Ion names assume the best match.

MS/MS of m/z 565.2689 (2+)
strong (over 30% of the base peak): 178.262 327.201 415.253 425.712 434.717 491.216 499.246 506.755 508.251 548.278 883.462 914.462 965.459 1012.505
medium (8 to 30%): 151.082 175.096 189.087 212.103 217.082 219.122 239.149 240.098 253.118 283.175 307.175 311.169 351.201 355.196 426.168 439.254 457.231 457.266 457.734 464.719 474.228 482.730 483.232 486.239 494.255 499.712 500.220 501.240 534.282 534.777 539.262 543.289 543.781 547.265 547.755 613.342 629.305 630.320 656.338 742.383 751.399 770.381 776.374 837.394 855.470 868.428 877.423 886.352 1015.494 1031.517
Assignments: y2 (253.118); y4 (501.240); y7^2 (457.231); b2 (217.082); b5 (629.305); b6 (776.374); b7 (877.423); b8^2 (482.730); y4-18 (483.232); a2 (189.087)
Matches:
#1 SEKHFFTSF (highly likely)
Modified residues: none; Calculated mass: 1128.5240 Da; Backbone bonds with an ion: 5 of 8; Measured neutral mass: 1128.523 Da; Stretches of unproven order: S1-E2, K3-F5

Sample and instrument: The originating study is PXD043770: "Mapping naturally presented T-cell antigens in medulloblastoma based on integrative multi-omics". The biological material was derived from Homo sapiens. Sample conditions: material: brain tumor tissue; clinical group: medulloblastoma; extract: HLA class I immunoprecipitation (W6/32). Prep note: protease digestion skipped. The peptide ions were fragmented by CID; the mass spectrometer was Orbitrap Fusion Lumos.